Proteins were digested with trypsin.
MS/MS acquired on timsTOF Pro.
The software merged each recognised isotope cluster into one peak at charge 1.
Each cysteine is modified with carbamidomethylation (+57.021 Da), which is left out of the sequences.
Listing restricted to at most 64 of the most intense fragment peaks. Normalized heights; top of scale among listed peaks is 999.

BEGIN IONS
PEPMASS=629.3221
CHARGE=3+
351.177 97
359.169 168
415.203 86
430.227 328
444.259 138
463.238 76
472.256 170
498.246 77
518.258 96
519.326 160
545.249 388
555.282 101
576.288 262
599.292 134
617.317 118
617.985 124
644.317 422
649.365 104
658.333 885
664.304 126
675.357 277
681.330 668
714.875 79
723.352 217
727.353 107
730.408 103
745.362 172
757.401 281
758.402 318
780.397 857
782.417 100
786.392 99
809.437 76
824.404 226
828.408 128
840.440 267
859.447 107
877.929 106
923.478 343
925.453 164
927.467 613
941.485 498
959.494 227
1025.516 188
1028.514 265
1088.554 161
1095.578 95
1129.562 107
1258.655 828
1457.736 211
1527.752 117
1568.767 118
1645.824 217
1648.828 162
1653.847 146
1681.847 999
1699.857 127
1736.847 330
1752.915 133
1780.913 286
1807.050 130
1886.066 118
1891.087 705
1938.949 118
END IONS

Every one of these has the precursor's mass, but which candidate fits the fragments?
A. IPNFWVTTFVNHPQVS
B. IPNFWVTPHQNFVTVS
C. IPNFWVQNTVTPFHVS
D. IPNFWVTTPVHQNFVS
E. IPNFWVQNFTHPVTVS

Chosen: A (IPNFWVTTFVNHPQVS).

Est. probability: 99%
Peak assignments: 351.18: int VNH, 359.17: int PNF, 430.23: y4, 444.26: a4, 472.26: b4, 498.25: int FVNH, 545.25: int PNFW, 644.32: int PNFWV, 658.33: b5, 664.30: y6-NH3, 681.33: y6, 745.36: int PNFWVT, 757.40: b6, 780.40: y7, 840.44: b7-H2O, 877.93: y15-H2O^2, 927.47: y8, 941.49: b8-H2O, 959.49: b8, 1028.51: y9, 1088.55: b9-H2O, 1129.56: y10, 1653.85: a14, 1681.85: b14, 1752.92: a15, 1780.91: b15